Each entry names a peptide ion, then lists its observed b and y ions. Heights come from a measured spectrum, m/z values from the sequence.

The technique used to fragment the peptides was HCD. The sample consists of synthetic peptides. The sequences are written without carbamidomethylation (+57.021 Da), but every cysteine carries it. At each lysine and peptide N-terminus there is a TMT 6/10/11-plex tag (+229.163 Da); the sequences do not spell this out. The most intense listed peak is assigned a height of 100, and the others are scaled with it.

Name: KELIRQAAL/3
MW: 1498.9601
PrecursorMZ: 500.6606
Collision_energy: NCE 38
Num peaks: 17
132.102 41 y1+
203.139 28 y2+
274.176 1 y3+
294.218 17 b1++
358.739 53 b2++
402.235 2 y4+
415.281 60 b3++
471.823 55 b4++
549.874 51 b5++
558.336 14 y5+
613.903 6 b6++
649.421 12 b7++
671.420 100 y6+
684.940 10 b8++
784.504 18 y7+
913.547 14 y8+
942.639 2 b4+

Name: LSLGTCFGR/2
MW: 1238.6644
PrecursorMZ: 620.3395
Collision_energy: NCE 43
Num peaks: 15
175.119 100 y1+
232.140 25 y2+
343.254 74 b1+
379.209 21 y3+
430.286 65 b2+
539.240 8 y4+
543.370 26 b3+
600.392 39 b4+
640.287 4 y5+
697.309 15 y6+
701.440 27 b5+
810.393 10 y7+
861.470 13 b6+
897.425 30 y8+
1008.539 2 b7+

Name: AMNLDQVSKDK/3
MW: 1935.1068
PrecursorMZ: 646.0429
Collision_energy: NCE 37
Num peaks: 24
301.207 41 b1+
376.276 92 y1+
424.784 7 y3++
432.248 22 b2+
468.300 27 y4++
491.303 23 y2+
517.834 18 y5++
546.291 37 b3+
581.863 92 y6++
639.377 18 y7++
659.375 23 b4+
695.919 10 y8++
723.413 9 b9++
752.940 23 y9++
774.402 100 b5+
780.926 56 b10++
818.461 33 y10++
902.460 31 b6+
935.593 31 y4+
1001.529 14 b7+
1034.661 8 y5+
1088.561 5 b8+
1162.720 5 y6+
1277.747 9 y7+

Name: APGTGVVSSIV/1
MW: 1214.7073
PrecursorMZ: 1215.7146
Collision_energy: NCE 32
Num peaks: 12
301.207 100 b1+
398.260 6 b2+
455.282 12 b3+
504.303 2 y5+
556.329 24 b4+
613.351 35 b5+
712.419 79 b6+
811.488 65 b7+
898.520 33 b8+
915.515 84 y10+
985.552 40 b9+
1098.636 26 b10+

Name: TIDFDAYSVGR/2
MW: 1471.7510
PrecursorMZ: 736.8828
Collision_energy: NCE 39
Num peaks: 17
175.119 41 y1+
232.140 12 y2+
331.218 46 b1+
384.188 1 y7++
418.241 11 y4+
444.302 15 b2+
559.329 55 b3+
581.304 8 y5+
652.341 100 y6+
706.397 8 b4+
767.368 6 y7+
821.424 58 b5+
892.461 33 b6+
914.437 37 y8+
1029.464 11 y9+
1055.525 8 b7+
1142.557 13 b8+

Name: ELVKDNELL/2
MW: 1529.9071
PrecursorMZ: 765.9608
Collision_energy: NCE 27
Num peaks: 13
245.186 1 y2+
359.213 13 b1+
464.815 10 b4++
472.297 7 b2+
522.329 82 b5++
571.365 7 b3+
579.350 8 b6++
643.871 71 b7++
700.414 100 b8++
960.556 5 y6+
1043.650 1 b5+
1059.625 4 y7+
1172.709 6 y8+